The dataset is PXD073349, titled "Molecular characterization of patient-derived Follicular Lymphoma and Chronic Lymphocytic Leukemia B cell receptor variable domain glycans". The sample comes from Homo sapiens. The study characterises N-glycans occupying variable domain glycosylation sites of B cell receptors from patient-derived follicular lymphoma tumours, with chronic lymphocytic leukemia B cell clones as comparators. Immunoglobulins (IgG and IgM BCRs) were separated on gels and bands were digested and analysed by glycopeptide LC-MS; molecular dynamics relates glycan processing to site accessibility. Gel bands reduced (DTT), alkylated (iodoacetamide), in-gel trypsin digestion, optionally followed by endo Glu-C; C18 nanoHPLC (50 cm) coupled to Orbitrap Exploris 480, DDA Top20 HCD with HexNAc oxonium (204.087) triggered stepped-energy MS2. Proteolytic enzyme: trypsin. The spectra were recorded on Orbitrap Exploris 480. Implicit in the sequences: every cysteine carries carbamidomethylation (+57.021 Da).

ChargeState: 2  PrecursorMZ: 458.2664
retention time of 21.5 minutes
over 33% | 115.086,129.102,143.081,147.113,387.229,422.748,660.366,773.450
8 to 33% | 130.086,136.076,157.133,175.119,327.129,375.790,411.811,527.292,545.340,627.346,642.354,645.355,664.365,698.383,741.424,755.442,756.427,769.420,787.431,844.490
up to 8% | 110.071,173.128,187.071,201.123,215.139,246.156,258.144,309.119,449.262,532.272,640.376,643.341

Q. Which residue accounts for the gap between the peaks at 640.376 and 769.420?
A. Peak-to-peak difference 129.044; matches glutamate (E), residue mass 129.043.

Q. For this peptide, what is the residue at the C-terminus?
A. Lysine, symbol K.

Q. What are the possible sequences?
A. AALDRLEK, probability 99%

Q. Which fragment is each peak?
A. y6 at 773.450, a2 at 115.086, y5 at 660.366, y7++ at 422.748, y1 at 147.113, b2 at 143.081, y1-H2O at 129.102, y6++ at 387.229, b7 at 769.420, y1-NH3 at 130.086, y7 at 844.490, y4 at 545.340, a7 at 741.424, b5 at 527.292, y6-H2O at 755.442, y5-H2O at 642.354, y6-NH3 at 756.427, y2-H2O at 258.144, b6 at 640.376, y5-NH3 at 643.341, parent-H2O++ at 449.262

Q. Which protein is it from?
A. BRCA1-associated RING domain protein 1 (BARD1, Q99728), residues 39 to 46.

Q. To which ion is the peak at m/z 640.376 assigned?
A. The peak at m/z 640.376 is the ion b6, which here means the first 6 residues (AALDRL), charge 1+.